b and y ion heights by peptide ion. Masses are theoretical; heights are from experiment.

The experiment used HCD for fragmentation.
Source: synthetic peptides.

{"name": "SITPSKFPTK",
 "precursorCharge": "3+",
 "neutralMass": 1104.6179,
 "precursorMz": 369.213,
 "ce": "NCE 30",
 "msms": [[804.461, 160, "y7"], [707.409, 689, "y6"], [492.282, 390, "y4"], [453.258, 330, "y8++"], [402.734, 999, "y7++"], [345.213, 879, "y3"], [302.171, 40, "b3"], [248.160, 270, "y2"], [201.123, 450, "b2"], [147.113, 789, "y1"]]}

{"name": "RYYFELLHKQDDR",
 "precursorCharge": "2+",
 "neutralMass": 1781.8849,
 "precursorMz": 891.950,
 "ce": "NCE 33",
 "msms": [[1626.791, 133, "y12"], [1608.781, 400, "b12"], [1493.754, 333, "b11"], [1122.573, 133, "b8"], [1024.553, 200, "y8"], [985.514, 133, "b7"], [911.469, 67, "y7"], [813.899, 133, "y12++"], [798.385, 133, "y6"], [759.346, 133, "b5"], [689.867, 67, "b10++"], [290.146, 999, "y2"], [175.119, 866, "y1"]]}

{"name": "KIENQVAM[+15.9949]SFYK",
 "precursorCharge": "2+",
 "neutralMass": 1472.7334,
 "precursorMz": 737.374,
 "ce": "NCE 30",
 "msms": [[1345.646, 375, "y11"], [1327.635, 250, "b11"], [1232.562, 999, "y10"], [1164.572, 375, "b10"], [1103.519, 500, "y9"], [1017.503, 250, "b9"], [989.476, 250, "y8"], [861.417, 500, "y7"], [783.436, 250, "b7"], [762.349, 874, "y6"], [712.399, 375, "b6"], [691.312, 250, "y5"], [613.330, 125, "b5"], [544.277, 375, "y4"], [457.245, 250, "y3"], [371.229, 375, "b3"], [310.176, 874, "y2"], [242.186, 375, "b2"], [147.113, 625, "y1"]]}

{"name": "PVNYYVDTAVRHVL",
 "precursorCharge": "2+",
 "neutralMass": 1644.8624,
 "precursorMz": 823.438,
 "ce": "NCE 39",
 "msms": [[1548.817, 80, "y13"], [1449.749, 320, "y12"], [1335.706, 250, "y11"], [1172.642, 529, "y10"], [1009.579, 529, "y9"], [910.510, 470, "y8"], [795.484, 779, "y7"], [708.357, 20, "b12++"], [694.436, 160, "y6"], [637.298, 30, "b5"], [623.399, 100, "y5"], [524.330, 150, "y4"], [474.235, 180, "b4"], [368.229, 160, "y3"], [311.171, 999, "b3"], [197.128, 669, "b2"], [132.102, 10, "y1"]]}

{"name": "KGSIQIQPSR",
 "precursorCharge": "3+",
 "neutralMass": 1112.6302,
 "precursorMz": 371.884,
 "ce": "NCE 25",
 "msms": [[627.382, 210, "b6"], [600.346, 110, "y5"], [514.298, 380, "b5"], [487.262, 180, "y4"], [386.240, 160, "b4"], [359.204, 999, "y3"], [314.195, 20, "b6++"], [262.151, 40, "y2"], [257.653, 100, "b5++"], [180.106, 60, "y3++"], [175.119, 100, "y1"]]}

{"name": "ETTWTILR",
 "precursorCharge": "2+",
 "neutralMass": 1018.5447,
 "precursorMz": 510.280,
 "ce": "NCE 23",
 "msms": [[890.509, 20, "y7"], [789.462, 360, "y6"], [688.414, 380, "y5"], [518.225, 10, "b4"], [502.335, 999, "y4"], [445.758, 30, "y7++"], [401.287, 310, "y3"], [395.235, 170, "y6++"], [344.711, 120, "y5++"], [332.145, 40, "b3"], [288.203, 270, "y2"], [231.098, 110, "b2"], [175.119, 120, "y1"]]}

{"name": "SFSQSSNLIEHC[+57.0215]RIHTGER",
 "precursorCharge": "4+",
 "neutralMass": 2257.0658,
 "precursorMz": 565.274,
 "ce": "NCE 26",
 "msms": [[904.945, 170, "y15++"], [861.429, 60, "y14++"], [817.913, 40, "y13++"], [760.891, 30, "y12++"], [724.352, 10, "y18+++"], [704.349, 60, "y11++"], [675.329, 999, "y17+++"], [647.807, 80, "y10++"], [646.318, 100, "y16+++"], [603.632, 290, "y15+++"], [583.286, 40, "y9++"], [574.622, 70, "y14+++"], [545.611, 20, "y13+++"], [514.756, 20, "y8++"], [322.140, 20, "b3"], [235.108, 140, "b2"], [175.119, 20, "y1"]]}

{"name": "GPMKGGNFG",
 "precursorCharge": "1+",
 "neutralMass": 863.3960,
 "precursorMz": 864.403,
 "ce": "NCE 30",
 "msms": [[807.382, 160, "y8"], [789.371, 440, "b8"], [710.329, 160, "y7"], [642.303, 480, "b7"], [579.289, 999, "y6"], [528.260, 200, "b6"], [471.238, 390, "b5"], [414.217, 430, "b4"], [286.122, 539, "b3"], [155.081, 659, "b2"]]}

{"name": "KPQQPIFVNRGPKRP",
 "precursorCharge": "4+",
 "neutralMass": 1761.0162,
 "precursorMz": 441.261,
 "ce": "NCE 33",
 "msms": [[704.912, 20, "y12++"], [692.409, 30, "b6"], [640.883, 110, "y11++"], [592.357, 110, "y10++"], [579.325, 30, "b5"], [554.341, 30, "y5"], [535.815, 999, "y9++"], [482.272, 300, "b4"], [469.777, 20, "b8++"], [462.280, 190, "y8++"], [427.591, 20, "y11+++"], [412.746, 60, "y7++"], [357.545, 30, "y9+++"], [354.214, 40, "b3"], [290.166, 20, "b5++"], [241.640, 20, "b4++"], [226.155, 50, "b2"], [116.071, 20, "y1"]]}

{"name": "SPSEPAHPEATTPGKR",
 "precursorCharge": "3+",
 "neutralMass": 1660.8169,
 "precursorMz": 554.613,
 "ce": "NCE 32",
 "msms": [[1093.575, 50, "y10"], [956.516, 629, "y9"], [859.463, 90, "y8"], [787.900, 100, "y15++"], [744.360, 40, "b15++"], [739.373, 999, "y14++"], [730.421, 160, "y7"], [706.315, 60, "b7"], [695.857, 130, "y13++"], [659.383, 80, "y6"], [631.336, 809, "y12++"], [582.810, 20, "y11++"], [569.257, 30, "b6"], [558.336, 40, "y5"], [547.291, 150, "y10++"], [478.762, 390, "y9++"], [457.288, 120, "y4"], [401.167, 60, "b4"], [360.235, 20, "y3"], [353.661, 20, "b7++"], [272.124, 40, "b3"], [229.148, 40, "y4++"], [185.092, 340, "b2"], [175.119, 100, "y1"]]}

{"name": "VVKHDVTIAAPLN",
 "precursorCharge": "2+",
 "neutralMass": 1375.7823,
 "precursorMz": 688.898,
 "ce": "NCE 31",
 "msms": [[1244.736, 20, "b12"], [1034.599, 460, "b10"], [963.562, 140, "b9"], [892.525, 80, "b8"], [779.441, 40, "b7"], [678.393, 60, "b6"], [622.872, 60, "b12++"], [579.325, 30, "b5"], [566.330, 160, "b11++"], [517.803, 130, "b10++"], [485.272, 20, "y5"], [482.285, 40, "b9++"], [446.766, 20, "b8++"], [414.235, 160, "y4"], [343.198, 999, "y3"], [246.145, 90, "y2"], [199.144, 20, "b2"], [133.061, 90, "y1"]]}

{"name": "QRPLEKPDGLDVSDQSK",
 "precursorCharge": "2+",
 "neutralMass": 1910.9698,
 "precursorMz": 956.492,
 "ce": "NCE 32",
 "msms": [[1627.817, 40, "y15"], [1550.781, 60, "b14"], [1348.722, 20, "b12"], [1288.638, 30, "y12"], [1249.654, 90, "b11"], [1160.543, 80, "y11"], [1134.627, 20, "b10"], [964.521, 120, "b8"], [948.463, 999, "y9"], [883.439, 40, "b16++"], [839.923, 30, "b15++"], [814.412, 10, "y15++"], [778.358, 40, "y7"], [775.894, 70, "b14++"], [752.441, 100, "b6"], [663.331, 120, "y6"], [625.330, 50, "b11++"], [624.346, 80, "b5"], [564.262, 110, "y5"], [495.304, 20, "b4"], [477.230, 50, "y4"], [362.203, 100, "y3"], [285.167, 120, "b2"], [234.145, 70, "y2"], [147.113, 20, "y1"]]}

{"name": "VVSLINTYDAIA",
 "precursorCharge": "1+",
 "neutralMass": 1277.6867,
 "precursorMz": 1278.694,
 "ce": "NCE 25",
 "msms": [[1189.646, 529, "b11"], [1076.562, 999, "b10"], [1005.525, 480, "b9"], [890.498, 340, "b8"], [727.435, 569, "b7"], [626.387, 180, "b6"], [512.344, 629, "b5"], [399.260, 490, "b4"]]}

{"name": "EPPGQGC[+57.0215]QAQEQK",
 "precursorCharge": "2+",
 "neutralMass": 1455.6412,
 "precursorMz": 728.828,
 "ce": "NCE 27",
 "msms": [[1230.553, 320, "y11"], [1133.500, 80, "y10"], [1076.479, 40, "y9"], [1053.442, 20, "b10"], [948.420, 709, "y8"], [925.383, 10, "b9"], [891.399, 100, "y7"], [731.368, 90, "y6"], [664.307, 240, "y12++"], [615.780, 999, "y11++"], [603.310, 150, "y5"], [538.743, 60, "y9++"], [532.273, 130, "y4"], [509.235, 20, "b5"], [404.214, 150, "y3"], [275.171, 120, "y2"], [227.103, 60, "b2"], [147.113, 100, "y1"]]}